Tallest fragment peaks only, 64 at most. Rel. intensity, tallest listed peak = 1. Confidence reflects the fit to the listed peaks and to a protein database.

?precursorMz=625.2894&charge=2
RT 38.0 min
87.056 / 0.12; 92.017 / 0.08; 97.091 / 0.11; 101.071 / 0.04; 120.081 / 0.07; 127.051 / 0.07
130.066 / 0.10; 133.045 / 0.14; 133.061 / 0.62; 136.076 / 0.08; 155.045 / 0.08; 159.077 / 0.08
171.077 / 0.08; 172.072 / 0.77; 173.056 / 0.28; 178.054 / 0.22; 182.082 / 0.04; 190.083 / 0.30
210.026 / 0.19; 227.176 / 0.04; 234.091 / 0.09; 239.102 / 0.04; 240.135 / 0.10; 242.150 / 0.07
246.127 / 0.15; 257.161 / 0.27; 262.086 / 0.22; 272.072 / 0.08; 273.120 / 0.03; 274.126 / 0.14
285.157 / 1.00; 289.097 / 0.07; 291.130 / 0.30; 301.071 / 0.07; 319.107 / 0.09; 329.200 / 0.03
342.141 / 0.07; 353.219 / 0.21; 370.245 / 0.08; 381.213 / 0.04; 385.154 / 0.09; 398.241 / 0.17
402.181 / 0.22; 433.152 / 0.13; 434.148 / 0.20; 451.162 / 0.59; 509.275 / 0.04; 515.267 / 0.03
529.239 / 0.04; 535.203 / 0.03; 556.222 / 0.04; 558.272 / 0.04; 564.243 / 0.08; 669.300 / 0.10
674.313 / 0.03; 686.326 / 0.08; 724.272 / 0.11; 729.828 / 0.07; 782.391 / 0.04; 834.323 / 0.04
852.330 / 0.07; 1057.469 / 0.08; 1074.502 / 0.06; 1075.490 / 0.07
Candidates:
* GNLLQC[+57.0215]IC[+57.0215]TGN | 99%
Formula: C49H84N16O18S2 | Calculated monoisotopic mass: 1248.5591 Da | Precursor mass error: +4.1 ppm | Share of listed intensity explained: 71% | Bonds covered: 9 of 10 | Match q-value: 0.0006 | Protein: Fibronectin (FN1, P02751) | Species: Homo sapiens | Neutral mass: 1248.564 Da | Peptide ends: one end was not made by the enzyme
Peak labels:
immonium N 87.056
immonium Q 101.071
immonium C(cam) 133.045
y1 133.061
b2-NH3 155.045
int. TG 159.077
b2 172.072
y2-NH3 173.056
y2 190.083
int. LL 227.176
int. C[+57.0215]T-CO 234.091
int. LQ 242.150
a3 257.161
int. C[+57.0215]T 262.086
y3-H2O 273.120
b3 285.157
int. QC[+57.0215] 289.097
y3 291.130
int. C[+57.0215]TG 319.107
a4 370.245
b4-NH3 381.213
b4 398.241
int. LQC[+57.0215] 402.181
y4-H2O 433.152
y4 451.162
b5-NH3 509.275
int. LLQC[+57.0215] 515.267
int. C[+57.0215]IC[+57.0215]T 535.203
y5 564.243
b6-NH3 669.300
b6 686.326
y6 724.272
b7-NH3 782.391
y7-H2O 834.323
y7 852.330

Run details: This sample is of Homo sapiens origin. Enzyme: trypsin. For these spectra the fragmentation method was HCD.